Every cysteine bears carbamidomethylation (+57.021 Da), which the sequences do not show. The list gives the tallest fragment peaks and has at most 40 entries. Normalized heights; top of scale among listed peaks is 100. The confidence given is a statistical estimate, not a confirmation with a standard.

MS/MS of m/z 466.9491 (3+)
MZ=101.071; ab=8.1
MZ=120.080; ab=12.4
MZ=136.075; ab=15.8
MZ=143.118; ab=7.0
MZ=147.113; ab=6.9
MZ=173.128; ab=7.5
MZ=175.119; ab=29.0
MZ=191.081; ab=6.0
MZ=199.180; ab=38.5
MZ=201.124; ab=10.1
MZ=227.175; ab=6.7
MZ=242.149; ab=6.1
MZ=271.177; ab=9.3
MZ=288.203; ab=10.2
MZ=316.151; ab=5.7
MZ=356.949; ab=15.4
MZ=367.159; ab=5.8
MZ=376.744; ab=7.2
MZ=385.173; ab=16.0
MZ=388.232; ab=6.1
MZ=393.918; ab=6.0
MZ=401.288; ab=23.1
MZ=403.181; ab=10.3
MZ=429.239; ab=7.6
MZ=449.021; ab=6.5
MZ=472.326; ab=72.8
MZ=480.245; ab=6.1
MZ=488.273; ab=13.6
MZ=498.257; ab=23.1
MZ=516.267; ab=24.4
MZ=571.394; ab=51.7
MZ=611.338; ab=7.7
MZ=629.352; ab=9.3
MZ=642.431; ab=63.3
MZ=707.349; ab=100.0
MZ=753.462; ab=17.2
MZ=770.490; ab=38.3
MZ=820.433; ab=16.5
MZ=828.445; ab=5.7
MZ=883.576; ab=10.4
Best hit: LSN[Deamidated]SLIQAVALLR - 98%
Modified residues: deamidation on N3
Elemental formula: C62H111N17O19
Precursor error: +0.9 ppm
Bond coverage: 11 of 12
Residues whose order the peaks leave open: L1-S2
Annotated peaks: 101.07 [immonium Q], 173.13 [a2], 175.12 [y1], 199.18 [int(LI-CO)], 201.12 [b2], 227.18 [int(LI)], 242.15 [int(IQ)], 271.18 [y2-NH3], 288.20 [y2], 316.15 [b3], 385.17 [b4-H2O], 401.29 [y3], 403.18 [b4], 429.24 [int(N[Deamidated]SLI)], 472.33 [y4], 488.27 [a5], 498.26 [b5-H2O], 516.27 [b5], 571.39 [y5], 611.34 [b6-H2O], 629.35 [b6], 642.43 [y6], 753.46 [y7-NH3], 770.49 [y7], 828.45 [b8], 883.58 [y8]

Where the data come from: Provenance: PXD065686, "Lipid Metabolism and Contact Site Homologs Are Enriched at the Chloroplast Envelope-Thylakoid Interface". Sample organism: Lathyrus oleraceus. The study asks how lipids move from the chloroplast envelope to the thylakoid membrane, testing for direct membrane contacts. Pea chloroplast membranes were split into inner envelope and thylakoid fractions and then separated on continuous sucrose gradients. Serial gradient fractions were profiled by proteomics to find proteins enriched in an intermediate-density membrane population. Sample details: material: chloroplast membrane fraction; extract: sucrose gradient membrane fraction, in-gel tryptic digest. Protein digestion was performed with trypsin. Acquisition was done on Orbitrap Eclipse.